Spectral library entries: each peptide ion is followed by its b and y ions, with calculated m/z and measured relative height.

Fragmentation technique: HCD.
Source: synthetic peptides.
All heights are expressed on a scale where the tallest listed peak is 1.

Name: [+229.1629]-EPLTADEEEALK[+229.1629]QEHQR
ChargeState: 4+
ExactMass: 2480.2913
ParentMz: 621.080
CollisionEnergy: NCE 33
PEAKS
175.119=0.220 (y1)
303.178=0.060 (y2)
359.213=0.630 (b1)
440.236=0.240 (y3)
456.266=0.440 (b2)
527.801=0.320 (y6(2+))
569.350=1.000 (b3)
584.343=0.520 (y7(2+))
619.862=0.750 (y8(2+))
670.397=0.590 (b4)
684.383=0.950 (y9(2+))
697.338=0.200 (y5)
741.434=0.240 (b5)
748.905=0.800 (y10(2+))
813.426=0.560 (y11(2+))
856.461=0.520 (b6)
870.939=0.680 (y12(2+))
906.458=0.390 (y13(2+))
956.982=0.210 (y14(2+))
985.504=0.110 (b7)

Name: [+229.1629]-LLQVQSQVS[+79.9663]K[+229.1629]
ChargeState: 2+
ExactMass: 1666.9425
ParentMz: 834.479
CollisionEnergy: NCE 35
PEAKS
343.254=0.980 (b1)
376.276=0.460 (y1)
456.338=0.710 (b2)
543.274=0.030 (y2)
584.397=1.000 (b3)
683.465=0.480 (b4)
811.524=0.330 (b5)
898.556=0.160 (b6)
1026.615=0.200 (b7)
1125.683=0.070 (b8)

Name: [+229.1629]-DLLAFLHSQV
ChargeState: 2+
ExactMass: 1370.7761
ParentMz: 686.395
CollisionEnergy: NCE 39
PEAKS
345.197=0.200 (b1)
458.281=0.180 (b2)
470.236=0.080 (y4)
520.311=0.100 (b7(2+))
563.827=0.160 (b8(2+))
571.365=0.330 (b3)
627.856=0.050 (b9(2+))
642.402=0.900 (b4)
789.471=1.000 (b5)
902.555=0.510 (b6)

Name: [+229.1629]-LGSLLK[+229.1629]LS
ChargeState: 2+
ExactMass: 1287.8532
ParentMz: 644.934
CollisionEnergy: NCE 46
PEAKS
343.254=0.410 (b1)
400.276=0.310 (b2)
487.308=1.000 (b3)
535.871=0.090 (b6(2+))
576.392=0.230 (y3)
600.392=0.890 (b4)
689.476=0.150 (y4)
713.476=0.450 (b5)
802.560=0.060 (y5)
889.592=0.040 (y6)
946.613=0.090 (y7)

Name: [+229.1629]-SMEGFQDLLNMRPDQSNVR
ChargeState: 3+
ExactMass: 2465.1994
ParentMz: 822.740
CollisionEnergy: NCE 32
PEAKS
175.119=0.240 (y1)
274.187=0.030 (y2)
317.202=0.090 (b1)
388.230=0.020 (y3)
408.204=0.030 (y7(2+))
448.243=0.070 (b2)
551.775=0.040 (y9(2+))
577.285=0.130 (b3)
603.321=0.510 (y5)
608.796=0.030 (y10(2+))
634.307=0.110 (b4)
665.338=0.020 (y11(2+))
721.880=1.000 (y12(2+))
781.375=0.120 (b5)
815.401=0.290 (y7)
826.410=0.170 (b12(2+))
843.423=0.030 (y14(2+))
874.937=0.020 (b13(2+))
909.434=0.040 (b6)
916.957=0.030 (y15(2+))
932.450=0.670 (b14(2+))
945.468=0.190 (y16(2+))
996.479=0.030 (b15(2+))
1009.989=0.120 (y17(2+))
1024.461=0.620 (b7)
1039.995=0.050 (b16(2+))
1075.510=0.110 (y18(2+))
1097.017=0.200 (b17(2+))
1137.545=0.120 (b8)
1146.551=0.160 (b18(2+))
1250.629=0.040 (b9)
1364.672=0.030 (b10)

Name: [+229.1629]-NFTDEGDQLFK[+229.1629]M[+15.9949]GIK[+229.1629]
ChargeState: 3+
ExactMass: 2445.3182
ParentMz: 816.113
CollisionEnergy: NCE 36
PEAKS
344.213=0.550 (b1)
376.276=0.660 (y1)
489.360=0.130 (y2)
491.282=0.320 (b2)
525.841=0.050 (y5(2+))
546.381=0.530 (y3)
592.329=0.220 (b3)
599.375=0.060 (y6(2+))
655.917=0.030 (y7(2+))
693.417=0.110 (y4)
707.356=0.910 (b4)
719.946=0.180 (y8(2+))
777.460=0.030 (y9(2+))
805.971=0.060 (y10(2+))
836.399=0.300 (b5)
870.492=0.100 (y11(2+))
877.462=0.460 (b11(2+))
893.420=0.120 (b6)
928.005=0.030 (y12(2+))
950.979=0.040 (b12(2+))
1008.447=1.000 (b7)
1036.032=0.070 (b14(2+))
1050.675=0.030 (y5)
1052.063=0.050 (y14(2+))
1136.506=0.380 (b8)
1197.743=0.050 (y6)
1249.590=0.240 (b9)
1396.658=0.170 (b10)

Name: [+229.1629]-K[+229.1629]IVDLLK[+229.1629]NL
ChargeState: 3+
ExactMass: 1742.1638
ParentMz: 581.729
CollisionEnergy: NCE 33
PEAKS
294.218=0.070 (b1(2+))
350.760=0.190 (b2(2+))
400.294=0.260 (b3(2+))
457.807=1.000 (b4(2+))
514.349=0.190 (b5(2+))
570.891=0.210 (b6(2+))
603.403=0.190 (y3)
716.487=0.110 (y4)
749.520=0.050 (b7(2+))
829.571=0.310 (y5)
914.608=0.030 (b4)
944.598=0.090 (y6)
1043.666=0.060 (y7)
1140.776=0.020 (b6)
1156.750=0.020 (y8)

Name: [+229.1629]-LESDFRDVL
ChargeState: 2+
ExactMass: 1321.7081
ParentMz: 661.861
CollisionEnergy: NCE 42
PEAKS
132.102=0.040 (y1)
231.170=0.060 (y2)
343.254=0.230 (b1)
472.297=0.250 (b2)
489.266=0.080 (b6(2+))
502.298=0.050 (y4)
546.780=0.200 (b7(2+))
559.329=0.110 (b3)
596.314=0.020 (b8(2+))
649.367=0.820 (y5)
674.356=1.000 (b4)
764.394=0.010 (y6)
821.424=0.100 (b5)
851.426=0.070 (y7)
980.468=0.060 (y8)

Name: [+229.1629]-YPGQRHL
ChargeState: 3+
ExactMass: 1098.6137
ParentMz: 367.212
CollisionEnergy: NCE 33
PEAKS
132.102=0.160 (y1)
269.161=0.090 (y2)
354.201=0.090 (y6(2+))
393.234=1.000 (b1)
416.237=0.620 (b5(2+))
425.262=0.160 (y3)
484.767=0.100 (b6(2+))
547.308=0.120 (b3)
553.320=0.110 (y4)
610.342=0.180 (y5)
675.366=0.070 (b4)
707.395=0.060 (y6)
831.467=0.070 (b5)

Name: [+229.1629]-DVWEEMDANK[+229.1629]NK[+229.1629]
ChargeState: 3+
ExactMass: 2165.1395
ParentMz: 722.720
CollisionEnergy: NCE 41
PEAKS
345.197=1.000 (b1)
376.276=0.210 (y1)
424.292=0.040 (y3(2+))
444.266=0.440 (b2)
481.313=0.050 (y4(2+))
490.319=0.200 (y2)
516.832=0.340 (y5(2+))
574.345=0.030 (y6(2+))
630.345=0.240 (b3)
639.866=0.050 (y7(2+))
704.387=0.050 (y8(2+))
759.387=0.230 (b4)
768.908=0.030 (y9(2+))
838.921=0.020 (b10(2+))
847.577=0.030 (y3)
861.948=0.030 (y10(2+))
888.430=0.180 (b5)
911.482=0.010 (y11(2+))
961.620=0.030 (y4)
1019.471=0.050 (b6)
1032.657=0.050 (y5)
1134.497=0.160 (b7)
1147.684=0.030 (y6)
1205.535=0.030 (b8)
1278.724=0.020 (y7)
1319.578=0.030 (b9)
1407.767=0.010 (y8)
1536.809=0.010 (y9)

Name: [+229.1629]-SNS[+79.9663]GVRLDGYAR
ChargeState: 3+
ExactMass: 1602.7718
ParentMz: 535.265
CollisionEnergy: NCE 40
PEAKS
175.119=0.770 (y1)
246.156=0.070 (y2)
317.202=0.110 (b1)
409.219=0.050 (y3)
425.730=0.080 (y7(2+))
431.245=0.120 (b2)
466.241=1.000 (y4)
475.264=0.040 (y8(2+))
503.775=0.260 (y9(2+))
569.776=0.020 (b8(2+))
581.268=0.370 (y5)
694.352=0.310 (y6)